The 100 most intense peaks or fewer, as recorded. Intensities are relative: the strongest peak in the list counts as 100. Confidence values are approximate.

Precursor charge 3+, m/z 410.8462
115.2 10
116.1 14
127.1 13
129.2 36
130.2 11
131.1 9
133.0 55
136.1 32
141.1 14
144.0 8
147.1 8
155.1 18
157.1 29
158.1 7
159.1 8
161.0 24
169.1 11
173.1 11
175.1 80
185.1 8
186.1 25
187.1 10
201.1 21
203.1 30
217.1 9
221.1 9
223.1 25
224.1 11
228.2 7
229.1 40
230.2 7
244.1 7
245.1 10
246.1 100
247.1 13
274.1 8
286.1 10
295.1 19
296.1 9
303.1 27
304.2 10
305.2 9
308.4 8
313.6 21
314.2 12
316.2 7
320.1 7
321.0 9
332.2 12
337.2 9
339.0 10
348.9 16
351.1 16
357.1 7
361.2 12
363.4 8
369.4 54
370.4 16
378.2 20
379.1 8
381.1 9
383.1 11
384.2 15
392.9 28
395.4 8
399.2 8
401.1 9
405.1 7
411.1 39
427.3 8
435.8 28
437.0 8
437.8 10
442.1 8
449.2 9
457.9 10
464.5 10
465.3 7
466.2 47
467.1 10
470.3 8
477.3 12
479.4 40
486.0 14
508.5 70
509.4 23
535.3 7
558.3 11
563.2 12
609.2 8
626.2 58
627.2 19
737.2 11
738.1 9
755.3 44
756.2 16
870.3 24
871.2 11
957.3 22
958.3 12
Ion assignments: 175.1 y1 +R, 303.1 y2 +K, 466.2 y3 +Y, 626.2 y4 +C(cam), 313.6 y4(2+), 755.3 y5 +E, 378.2 y5(2+), 870.3 y6 +D, 435.8 y6(2+), 957.3 y7 +S, 479.4 y7(2+), 320.1 y7(3+), 274.1 b2 +C(cam)L, 361.2 b3 +S, 383.1 b6(2+) +DEC(cam), 464.5 b7(2+) +Y, 157.1 y1-H2O, 286.1 y2-NH3, 449.2 y3-NH3, 609.2 y4-NH3, 470.3 y7-H2O(2+), 133.0 a1, 246.1 a2, 136.1 Imm-Y, 467.1 y3 13C, 627.2 y4 13C, 756.2 y5 13C, 871.2 y6 13C, 958.3 y7 13C
Possible sequences: {"C(cam)LSDEC(cam)YKR": "almost certain, 99%"}
Elemental formula: C49H79N15O18S2
Theoretical neutral mass: 1229.5169 Da
Intensity explained: 43%
Backbone bonds with an ion: 7 of 8

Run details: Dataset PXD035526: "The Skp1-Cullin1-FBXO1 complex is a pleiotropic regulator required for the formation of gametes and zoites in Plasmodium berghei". Origin (species): Plasmodium berghei anka. Sample conditions: strain: ANKA; extract: anti-HA co-immunoprecipitation. MS2 resolution: low (0.5 m/z tolerance).